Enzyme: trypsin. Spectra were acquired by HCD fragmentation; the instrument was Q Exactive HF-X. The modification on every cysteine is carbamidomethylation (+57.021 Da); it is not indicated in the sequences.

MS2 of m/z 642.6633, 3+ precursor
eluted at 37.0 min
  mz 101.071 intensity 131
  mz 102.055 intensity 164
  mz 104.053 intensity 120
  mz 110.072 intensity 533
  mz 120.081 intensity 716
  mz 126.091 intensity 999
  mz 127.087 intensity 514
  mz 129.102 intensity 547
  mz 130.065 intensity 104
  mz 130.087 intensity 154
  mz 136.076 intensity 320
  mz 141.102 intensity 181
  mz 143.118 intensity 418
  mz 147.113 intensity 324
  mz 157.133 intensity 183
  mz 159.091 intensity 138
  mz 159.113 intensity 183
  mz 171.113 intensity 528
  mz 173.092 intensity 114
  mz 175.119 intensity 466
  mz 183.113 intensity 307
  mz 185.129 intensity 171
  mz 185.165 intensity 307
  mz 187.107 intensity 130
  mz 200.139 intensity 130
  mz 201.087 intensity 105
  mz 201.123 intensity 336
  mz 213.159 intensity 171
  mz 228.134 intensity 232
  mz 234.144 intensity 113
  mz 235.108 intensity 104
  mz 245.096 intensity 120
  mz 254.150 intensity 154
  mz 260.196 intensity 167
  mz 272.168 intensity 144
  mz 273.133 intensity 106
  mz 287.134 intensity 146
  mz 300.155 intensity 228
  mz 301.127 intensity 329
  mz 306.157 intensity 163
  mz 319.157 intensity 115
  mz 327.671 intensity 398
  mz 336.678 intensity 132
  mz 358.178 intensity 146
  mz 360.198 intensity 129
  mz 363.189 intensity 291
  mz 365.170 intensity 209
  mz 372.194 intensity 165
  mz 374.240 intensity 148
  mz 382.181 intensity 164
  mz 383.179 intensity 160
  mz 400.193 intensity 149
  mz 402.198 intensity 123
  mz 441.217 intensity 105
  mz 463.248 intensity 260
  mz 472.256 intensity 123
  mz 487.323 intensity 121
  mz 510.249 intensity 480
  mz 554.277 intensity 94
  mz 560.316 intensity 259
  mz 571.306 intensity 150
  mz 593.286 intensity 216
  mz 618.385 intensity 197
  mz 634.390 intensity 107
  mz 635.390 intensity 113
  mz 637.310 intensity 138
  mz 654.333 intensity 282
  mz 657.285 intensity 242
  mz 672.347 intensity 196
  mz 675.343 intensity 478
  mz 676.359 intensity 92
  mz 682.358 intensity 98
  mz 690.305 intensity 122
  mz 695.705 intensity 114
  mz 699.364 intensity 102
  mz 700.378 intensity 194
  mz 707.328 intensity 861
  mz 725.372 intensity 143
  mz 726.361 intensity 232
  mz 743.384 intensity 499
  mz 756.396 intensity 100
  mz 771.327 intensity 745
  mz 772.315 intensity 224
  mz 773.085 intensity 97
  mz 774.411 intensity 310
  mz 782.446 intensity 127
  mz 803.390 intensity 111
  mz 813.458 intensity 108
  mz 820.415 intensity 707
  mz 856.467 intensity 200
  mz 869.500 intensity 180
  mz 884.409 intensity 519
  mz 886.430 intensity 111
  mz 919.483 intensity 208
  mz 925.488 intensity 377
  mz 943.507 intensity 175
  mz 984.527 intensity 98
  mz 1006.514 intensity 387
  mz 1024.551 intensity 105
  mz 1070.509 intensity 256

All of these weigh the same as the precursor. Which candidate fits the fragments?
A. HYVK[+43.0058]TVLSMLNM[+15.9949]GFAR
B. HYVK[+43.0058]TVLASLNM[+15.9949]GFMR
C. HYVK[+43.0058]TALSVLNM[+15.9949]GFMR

C, HYVK[+43.0058]TALSVLNM[+15.9949]GFMR. Per candidate, the matched b and y ions number 6 for A, 11 for B and 17 for C.

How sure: probable
What each peak is:
| m/z | ion |
|---|---|
| 104.053 | imm(M) |
| 110.072 | imm(H) |
| 120.081 | imm(F) |
| 136.076 | imm(Y) |
| 175.119 | y1 |
| 273.133 | a2 |
| 301.127 | b2 |
| 306.157 | y2 |
| 327.671 | b5-H2O^2 |
| 336.678 | b5^2 |
| 363.189 | b6-H2O^2 |
| 372.194 | b6^2 |
| 382.181 | b3-H2O |
| 400.193 | b3 |
| 463.248 | b8-H2O^2 |
| 472.256 | b8^2 |
| 510.249 | y4 |
| 554.277 | b4-NH3 |
| 571.306 | b4 |
| 593.286 | y5-CH4SO |
| 654.333 | b5-H2O |
| 657.285 | y5 |
| 672.347 | b5 |
| 707.328 | y6-CH4SO |
| 725.372 | b6-H2O |
| 726.361 | b6-NH3 |
| 743.384 | b6 |
| 771.327 | y6 |
| 820.415 | y7-CH4SO |
| 856.467 | b7 |
| 884.409 | y7 |
| 919.483 | y8-CH4SO |
| 925.488 | b8-H2O |
| 943.507 | b8 |
| 1006.514 | y9-CH4SO |
| 1024.551 | b9-H2O |
| 1070.509 | y9 |